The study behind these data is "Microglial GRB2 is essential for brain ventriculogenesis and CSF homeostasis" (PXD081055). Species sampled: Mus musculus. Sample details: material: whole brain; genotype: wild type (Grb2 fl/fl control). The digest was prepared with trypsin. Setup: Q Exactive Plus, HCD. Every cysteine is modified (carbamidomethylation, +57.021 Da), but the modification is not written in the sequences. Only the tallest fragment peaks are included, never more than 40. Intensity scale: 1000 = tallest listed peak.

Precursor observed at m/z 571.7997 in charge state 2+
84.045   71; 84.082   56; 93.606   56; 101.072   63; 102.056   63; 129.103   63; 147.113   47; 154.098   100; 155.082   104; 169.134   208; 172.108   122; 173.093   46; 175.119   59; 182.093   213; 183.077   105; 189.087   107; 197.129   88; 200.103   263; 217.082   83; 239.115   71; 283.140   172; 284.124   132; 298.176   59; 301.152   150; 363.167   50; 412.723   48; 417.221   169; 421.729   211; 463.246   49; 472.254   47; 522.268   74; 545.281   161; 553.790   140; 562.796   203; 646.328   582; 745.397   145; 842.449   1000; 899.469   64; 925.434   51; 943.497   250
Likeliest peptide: QATPVTQGQGR [99%]
Chemical formula: C46H79N17O17
Precursor error: +0.8 ppm
Matched intensity: 82%
Backbone bonds with an ion: 7 of 10
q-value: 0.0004
From protein: Synapsin-1 (Syn1, O88935)
Position in protein: 521-531
Species: Mus musculus
Neutral mass: 1141.585 Da
Termini: one end was not made by the enzyme
Order not shown by the fragments: Q1-A2, G8-G10
Annotation:
84.045   71 <Imm-Q-17>; 84.082   56 <?>; 93.606   56 <?>; 101.072   63 <a1>; 102.056   63 <?>; 129.103   63 <?>; 147.113   47 <?>; 154.098   100 <?>; 155.082   104 <internal AT-18>; 169.134   208 <internal PV-28>; 172.108   122 <a2>; 173.093   46 <internal AT>; 175.119   59 <y1>; 182.093   213 <b2-18>; 183.077   105 <b2-17>; 189.087   107 <?>; 197.129   88 <internal PV>; 200.103   263 <b2>; 217.082   83 <?>; 239.115   71 <?>; 283.140   172 <b3-18>; 284.124   132 <b3-17>; 298.176   59 <internal TPV>; 301.152   150 <b3>; 363.167   50 <?>; 412.723   48 <y8-18^2+>; 417.221   169 <y4>; 421.729   211 <y8^2+>; 463.246   49 <y9-18^2+>; 472.254   47 <y9^2+>; 522.268   74 <?>; 545.281   161 <y5>; 553.790   140 <?>; 562.796   203 <prec-18^2+>; 646.328   582 <y6>; 745.397   145 <y7>; 842.449   1000 <y8>; 899.469   64 <?>; 925.434   51 <?>; 943.497   250 <y9>